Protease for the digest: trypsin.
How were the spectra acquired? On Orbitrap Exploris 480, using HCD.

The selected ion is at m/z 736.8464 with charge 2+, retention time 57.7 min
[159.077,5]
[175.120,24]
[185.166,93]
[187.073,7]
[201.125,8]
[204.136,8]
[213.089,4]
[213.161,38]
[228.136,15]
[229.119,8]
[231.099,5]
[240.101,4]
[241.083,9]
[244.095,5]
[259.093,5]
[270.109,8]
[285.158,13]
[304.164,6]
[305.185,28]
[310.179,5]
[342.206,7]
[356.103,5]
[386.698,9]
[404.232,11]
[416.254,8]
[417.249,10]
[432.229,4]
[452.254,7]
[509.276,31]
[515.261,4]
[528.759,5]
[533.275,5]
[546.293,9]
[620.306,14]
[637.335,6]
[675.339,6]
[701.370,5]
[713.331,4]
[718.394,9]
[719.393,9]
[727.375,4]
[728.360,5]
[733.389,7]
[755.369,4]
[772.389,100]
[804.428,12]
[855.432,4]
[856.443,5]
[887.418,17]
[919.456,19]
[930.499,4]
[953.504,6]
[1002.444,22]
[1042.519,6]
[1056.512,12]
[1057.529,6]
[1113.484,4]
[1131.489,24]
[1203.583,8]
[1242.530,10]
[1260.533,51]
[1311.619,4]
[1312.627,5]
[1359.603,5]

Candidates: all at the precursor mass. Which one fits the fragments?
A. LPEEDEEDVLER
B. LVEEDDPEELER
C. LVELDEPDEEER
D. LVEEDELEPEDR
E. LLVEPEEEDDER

Pick B, LVEEDDPEELER. Matched b and y fragment ions: 4 for A, 14 for B, 7 for C, 8 for D and 3 for E.

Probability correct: 0.99
Labelled peaks: y1 175.120; a2 185.166; internal VE-CO 201.125; internal DP 213.089; b2 213.161; internal VE 229.119; internal EE-CO 231.099; internal EE-H2O 241.083; internal EE 259.093; y2 304.164; b3 342.206; y6++ 386.698; y3 417.249; y4 546.293; y5 675.339; y6-NH3 755.369; y6 772.389; y7 887.418; y8 1002.444; y9-H2O 1113.484; y9 1131.489; y10-H2O 1242.530; y10 1260.533; y11 1359.603